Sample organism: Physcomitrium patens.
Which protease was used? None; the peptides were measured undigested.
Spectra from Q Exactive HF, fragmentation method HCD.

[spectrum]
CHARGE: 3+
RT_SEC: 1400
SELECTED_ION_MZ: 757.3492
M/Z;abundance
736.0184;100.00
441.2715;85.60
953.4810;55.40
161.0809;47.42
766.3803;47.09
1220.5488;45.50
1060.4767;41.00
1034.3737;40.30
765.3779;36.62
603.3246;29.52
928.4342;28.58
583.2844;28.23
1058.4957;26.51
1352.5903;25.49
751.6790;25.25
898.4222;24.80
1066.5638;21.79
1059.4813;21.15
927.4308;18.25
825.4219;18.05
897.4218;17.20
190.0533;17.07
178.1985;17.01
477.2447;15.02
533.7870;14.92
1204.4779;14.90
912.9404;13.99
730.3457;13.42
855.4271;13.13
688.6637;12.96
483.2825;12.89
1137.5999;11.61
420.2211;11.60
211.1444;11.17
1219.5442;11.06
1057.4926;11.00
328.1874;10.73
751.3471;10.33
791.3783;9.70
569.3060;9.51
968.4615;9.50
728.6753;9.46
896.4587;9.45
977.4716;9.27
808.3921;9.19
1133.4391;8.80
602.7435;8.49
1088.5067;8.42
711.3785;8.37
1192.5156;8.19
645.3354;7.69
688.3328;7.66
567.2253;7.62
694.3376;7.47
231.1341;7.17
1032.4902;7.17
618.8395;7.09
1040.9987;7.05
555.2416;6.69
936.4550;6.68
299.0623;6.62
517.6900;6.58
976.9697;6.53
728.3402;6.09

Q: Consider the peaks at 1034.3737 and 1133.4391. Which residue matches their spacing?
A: The residue mass of valine (V) is 99.0684, which matches the gap of 99.0654.

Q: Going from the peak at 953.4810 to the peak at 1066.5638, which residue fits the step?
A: The spacing comes out at 113.0828. That corresponds to leucine or isoleucine (L/I), residue mass 113.0841.

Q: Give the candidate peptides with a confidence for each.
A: [Acetyl]-M[Oxidation]QQDKDDDVALGANKYGTRS (0.99)

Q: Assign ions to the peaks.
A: {"190.0533": "b1", "420.2211": "y4", "477.2447": "y9++", "517.6900": "b8++", "533.7870": "y10++", "567.2253": "b9++", "569.3060": "y11++", "583.2844": "y5", "602.7435": "b10++", "618.8395": "y12++", "694.3376": "y19+++", "711.3785": "y6", "736.0184": "precursor-CH4SO+++", "751.3471": "precursor-H2O+++", "751.6790": "precursor-NH3+++", "791.3783": "y15++", "808.3921": "y7-NH3", "825.4219": "y7", "855.4271": "y16++", "896.4587": "y8", "912.9404": "y17++", "936.4550": "y9-NH3", "953.4810": "y9", "968.4615": "y18-NH3++", "976.9697": "y18++", "977.4716": "y18++ isotope", "1032.4902": "y19-NH3++", "1034.3737": "b8", "1040.9987": "y19++", "1066.5638": "y10", "1133.4391": "b9", "1137.5999": "y11", "1204.4779": "b10"}